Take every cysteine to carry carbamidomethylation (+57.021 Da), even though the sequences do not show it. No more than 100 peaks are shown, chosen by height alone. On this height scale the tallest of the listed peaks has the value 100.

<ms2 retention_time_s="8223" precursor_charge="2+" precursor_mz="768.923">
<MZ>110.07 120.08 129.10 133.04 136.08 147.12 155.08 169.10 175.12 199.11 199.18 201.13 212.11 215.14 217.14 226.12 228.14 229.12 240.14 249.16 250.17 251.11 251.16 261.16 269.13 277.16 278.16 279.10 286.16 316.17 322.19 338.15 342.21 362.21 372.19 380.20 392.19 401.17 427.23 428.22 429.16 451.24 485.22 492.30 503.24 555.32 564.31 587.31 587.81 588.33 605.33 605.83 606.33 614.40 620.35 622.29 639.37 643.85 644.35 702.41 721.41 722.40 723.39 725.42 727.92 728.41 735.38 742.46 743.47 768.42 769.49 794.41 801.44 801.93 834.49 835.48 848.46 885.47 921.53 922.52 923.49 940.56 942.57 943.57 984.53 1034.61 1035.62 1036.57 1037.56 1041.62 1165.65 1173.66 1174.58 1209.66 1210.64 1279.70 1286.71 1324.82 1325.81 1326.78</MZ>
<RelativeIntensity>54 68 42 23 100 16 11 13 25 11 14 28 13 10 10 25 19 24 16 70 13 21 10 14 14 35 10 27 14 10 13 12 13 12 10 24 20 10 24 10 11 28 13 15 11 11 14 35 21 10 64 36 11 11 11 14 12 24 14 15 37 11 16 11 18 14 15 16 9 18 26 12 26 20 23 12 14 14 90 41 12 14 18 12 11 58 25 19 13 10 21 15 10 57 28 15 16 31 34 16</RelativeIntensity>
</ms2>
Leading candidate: GSINMLSLTQGLFR
Certainty: 99%
Alternative assignments: none
PTMs: none
Monoisotopic mass: 1535.8130 Da
Intensity explained: 20%
Bond coverage: 10 of 13
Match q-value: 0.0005
Protein's organism: Homo sapiens
Termini: one end was not made by the enzyme
Order taken from the database: G1-I3, G11-L12
Peak assignments:
F immonium	120.08
y1	175.12
b3-18	240.14
y2	322.19
b4	372.19
b5-18	485.22
y4	492.30
b5	503.24
y5	620.35
y6	721.41
y7	834.49
y8	921.53
y9	1034.61
y10	1165.65
y11	1279.70

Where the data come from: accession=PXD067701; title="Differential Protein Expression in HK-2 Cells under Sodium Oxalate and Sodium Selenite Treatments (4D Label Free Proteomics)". The biological source of the sample is Homo sapiens. Sample details: strain: HK-2; material: cells. The proteins underwent trypsin digestion. The fragmentation method was HCD, and the measurements were made on Q Exactive.